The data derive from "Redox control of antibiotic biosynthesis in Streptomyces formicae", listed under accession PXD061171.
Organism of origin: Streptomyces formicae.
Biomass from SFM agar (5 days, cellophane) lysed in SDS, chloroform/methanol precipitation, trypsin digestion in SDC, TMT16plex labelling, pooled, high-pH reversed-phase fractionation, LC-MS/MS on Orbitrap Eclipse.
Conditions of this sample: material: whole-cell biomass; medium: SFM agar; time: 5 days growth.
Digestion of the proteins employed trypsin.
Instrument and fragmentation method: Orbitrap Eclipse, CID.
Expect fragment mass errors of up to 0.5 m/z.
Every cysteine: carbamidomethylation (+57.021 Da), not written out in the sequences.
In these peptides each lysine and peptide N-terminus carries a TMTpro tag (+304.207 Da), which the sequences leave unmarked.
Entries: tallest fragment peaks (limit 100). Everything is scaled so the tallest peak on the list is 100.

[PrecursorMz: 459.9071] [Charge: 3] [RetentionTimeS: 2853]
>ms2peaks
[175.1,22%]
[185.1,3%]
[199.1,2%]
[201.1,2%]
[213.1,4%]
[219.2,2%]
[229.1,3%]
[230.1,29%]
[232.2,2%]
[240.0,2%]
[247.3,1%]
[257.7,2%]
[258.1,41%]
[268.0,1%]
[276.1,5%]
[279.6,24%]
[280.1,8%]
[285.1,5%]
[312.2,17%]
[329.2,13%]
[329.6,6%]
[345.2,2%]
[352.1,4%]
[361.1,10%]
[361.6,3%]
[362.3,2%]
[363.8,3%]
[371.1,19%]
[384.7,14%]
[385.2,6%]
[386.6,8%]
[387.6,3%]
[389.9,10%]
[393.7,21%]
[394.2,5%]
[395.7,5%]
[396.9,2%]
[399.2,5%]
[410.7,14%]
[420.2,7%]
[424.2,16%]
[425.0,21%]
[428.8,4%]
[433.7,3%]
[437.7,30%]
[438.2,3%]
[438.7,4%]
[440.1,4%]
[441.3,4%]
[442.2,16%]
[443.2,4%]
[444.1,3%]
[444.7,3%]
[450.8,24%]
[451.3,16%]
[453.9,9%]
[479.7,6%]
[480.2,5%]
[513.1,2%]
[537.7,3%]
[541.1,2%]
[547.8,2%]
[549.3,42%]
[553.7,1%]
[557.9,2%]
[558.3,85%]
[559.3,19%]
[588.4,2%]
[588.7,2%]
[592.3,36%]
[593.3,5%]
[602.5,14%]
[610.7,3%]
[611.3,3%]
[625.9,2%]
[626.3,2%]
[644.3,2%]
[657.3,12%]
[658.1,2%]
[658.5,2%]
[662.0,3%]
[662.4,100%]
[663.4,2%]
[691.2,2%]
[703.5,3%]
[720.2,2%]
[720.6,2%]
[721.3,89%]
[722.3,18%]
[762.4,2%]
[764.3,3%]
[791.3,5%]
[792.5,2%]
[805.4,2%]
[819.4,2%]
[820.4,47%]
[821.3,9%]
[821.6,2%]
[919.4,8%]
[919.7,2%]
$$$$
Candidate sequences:
1. DGDEVVFHR (prob. 99%)
Chemical formula: C54[13C]7H93N15[15N]2O19; Calculated mass: 1376.7009 Da; Share of listed intensity explained: 51%; Bonds covered: 7 of 8; Protein match: Xaa-Pro dipeptidyl-peptidase C-terminal domain-containing protein (KY5_4726c, A0A291QE41); Location: 647-655; Protein's organism: Streptomyces formicae; Neutral mass: 1376.699 Da
Fragment matches: y1 = 175.1, y3²⁺ = 230.1, y4²⁺ = 279.6, y2 = 312.2, y5²⁺ = 329.2, b4²⁺ = 361.1, y6-H2O²⁺ = 384.7, y6²⁺ = 393.7, b5²⁺ = 410.7, b1 = 420.2, y3-NH3 or y7-H2O²⁺ = 442.2, y7²⁺ or b6-H2O²⁺ = 451.3, p-H2O³⁺ = 453.9, y8²⁺ = 479.7, y4 = 558.3, y4+i = 559.3, b3 = 592.3, b8²⁺ = 602.5, y5 = 657.3, b4 = 721.3, b4+i = 722.3, b5 = 820.4, b5+i = 821.3